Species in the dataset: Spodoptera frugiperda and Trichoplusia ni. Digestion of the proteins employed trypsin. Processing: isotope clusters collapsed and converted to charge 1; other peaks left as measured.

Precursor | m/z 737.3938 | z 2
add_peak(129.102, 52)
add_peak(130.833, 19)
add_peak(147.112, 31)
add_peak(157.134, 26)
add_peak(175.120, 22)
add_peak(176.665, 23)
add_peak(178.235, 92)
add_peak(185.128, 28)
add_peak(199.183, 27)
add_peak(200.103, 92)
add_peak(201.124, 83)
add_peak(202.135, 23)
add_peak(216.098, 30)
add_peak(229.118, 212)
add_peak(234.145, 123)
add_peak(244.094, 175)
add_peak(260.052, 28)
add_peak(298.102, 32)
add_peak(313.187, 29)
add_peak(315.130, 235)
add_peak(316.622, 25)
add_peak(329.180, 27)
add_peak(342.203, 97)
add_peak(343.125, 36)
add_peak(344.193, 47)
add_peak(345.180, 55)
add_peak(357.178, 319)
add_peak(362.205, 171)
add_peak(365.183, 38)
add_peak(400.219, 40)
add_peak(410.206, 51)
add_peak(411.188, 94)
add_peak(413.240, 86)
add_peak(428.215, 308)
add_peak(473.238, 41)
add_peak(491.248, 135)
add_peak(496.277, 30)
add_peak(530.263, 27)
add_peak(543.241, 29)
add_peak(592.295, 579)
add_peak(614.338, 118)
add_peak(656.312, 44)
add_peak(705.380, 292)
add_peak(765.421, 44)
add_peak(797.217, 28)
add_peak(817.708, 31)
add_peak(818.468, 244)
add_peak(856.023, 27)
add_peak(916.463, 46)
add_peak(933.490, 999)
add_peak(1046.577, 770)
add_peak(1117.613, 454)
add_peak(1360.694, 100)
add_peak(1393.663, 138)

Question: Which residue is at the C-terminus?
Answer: It is lysine (K).

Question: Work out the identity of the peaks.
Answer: 147.112: y(1) +K; 234.145: y(2) +S; 362.205: y(3) +Q; 491.248: y(4) +E; 592.295: y(5) +T; 705.380: y(6) +I; 818.468: y(7) +L; 933.490: y(8) +D; 1046.577: y(9) +I; 1117.613: y(10) +A; 1360.694: y(12) +DQ; 229.118: b(2) +ID; 357.178: b(3) +Q; 428.215: b(4) +A; 129.102: y(1)-H2O; 344.193: y(3)-H2O; 345.180: y(3)-NH3; 473.238: y(4)-H2O; 916.463: y(8)-NH3; 614.338: y(11)-H2O²⁺; 410.206: b(4)-H2O; 411.188: b(4)-NH3; 201.124: a(2); 329.180: a(3); 400.219: a(4); 157.134: int AI-CO; 185.128: int AI; 200.103: int QA; 216.098: int QS; 244.094: int DQ; 313.187: int QAI; 315.130: int DQA; 342.203: int IDL; 413.240: int AIDL

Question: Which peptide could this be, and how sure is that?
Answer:
1) IDQAIDLITEQSK	secure, 99%

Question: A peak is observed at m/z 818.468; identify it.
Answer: The peak at m/z 818.468 is assigned to y(7), which represents the last 7 residues (LITEQSK), charge 1+.

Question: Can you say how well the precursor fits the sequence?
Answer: The calculated m/z comes out at 737.3934, for an error of +0.5 ppm.